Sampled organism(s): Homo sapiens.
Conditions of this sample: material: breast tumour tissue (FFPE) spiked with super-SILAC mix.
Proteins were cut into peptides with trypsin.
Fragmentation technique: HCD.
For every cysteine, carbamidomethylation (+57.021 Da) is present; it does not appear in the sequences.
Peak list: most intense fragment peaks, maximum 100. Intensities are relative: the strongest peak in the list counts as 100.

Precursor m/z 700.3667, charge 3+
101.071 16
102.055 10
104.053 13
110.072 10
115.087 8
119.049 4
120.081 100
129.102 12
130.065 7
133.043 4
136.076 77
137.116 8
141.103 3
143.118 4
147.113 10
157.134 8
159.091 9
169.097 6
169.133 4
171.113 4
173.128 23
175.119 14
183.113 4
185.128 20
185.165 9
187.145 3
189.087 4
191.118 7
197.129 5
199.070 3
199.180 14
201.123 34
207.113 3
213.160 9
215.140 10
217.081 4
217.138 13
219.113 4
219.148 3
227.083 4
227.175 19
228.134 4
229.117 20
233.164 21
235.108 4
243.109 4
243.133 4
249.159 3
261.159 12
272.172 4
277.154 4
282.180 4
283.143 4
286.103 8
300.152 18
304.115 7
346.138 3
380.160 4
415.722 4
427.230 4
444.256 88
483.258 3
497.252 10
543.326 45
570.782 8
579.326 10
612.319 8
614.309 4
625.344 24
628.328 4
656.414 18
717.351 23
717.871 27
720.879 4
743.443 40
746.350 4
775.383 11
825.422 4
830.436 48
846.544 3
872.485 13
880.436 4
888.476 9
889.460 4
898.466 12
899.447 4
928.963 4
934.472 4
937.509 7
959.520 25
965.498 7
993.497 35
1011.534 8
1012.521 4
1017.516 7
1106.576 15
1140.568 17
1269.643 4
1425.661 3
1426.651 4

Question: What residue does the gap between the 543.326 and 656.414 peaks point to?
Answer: A gap of 113.088 fits leucine or isoleucine (L/I), residue mass 113.084.

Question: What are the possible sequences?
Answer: STSRDAVLYFSESLVPTAR (confidence 99%)

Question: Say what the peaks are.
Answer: 102.055 imm E | 120.081 imm F | 136.076 imm Y | 143.118 internal AV-CO | 169.133 internal VP-CO | 171.113 internal AV | 173.128 internal SL-CO | 175.119 y1 | 183.113 internal SL-H2O | 185.165 internal VL-CO | 189.087 b2 | 197.129 internal VP | 199.070 internal SE-H2O | 201.123 internal SL | 207.113 internal FS-CO | 213.160 internal VL | 217.081 internal SE | 235.108 internal FS | 249.159 internal LY-CO | 277.154 internal LY | 286.103 internal SES-H2O | 304.115 internal SES | 415.722 b8^2+ | 427.230 y4-NH3 | 444.256 y4 | 497.252 b9^2+ | 543.326 y5 | 570.782 b10^2+ | 614.309 b11^2+ | 656.414 y6 | 717.351 b7 | 743.443 y7 | 825.422 y15-H2O^2+ | 830.436 b8 | 872.485 y8 | 959.520 y9 | 965.498 a9 | 993.497 b9 | 1106.576 y10 | 1140.568 b10 | 1269.643 y11 | 1425.661 b13-H2O | 1426.651 b13-NH3

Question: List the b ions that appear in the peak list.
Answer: b2, b7, b8, b9, b10 and b11.

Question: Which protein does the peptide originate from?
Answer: Stalled ribosome sensor GCN1 (GCN1, Q92616), residues 1993 to 2011.

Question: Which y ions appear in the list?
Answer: y1, y4, y5, y6, y7, y8, y9, y10 and y11.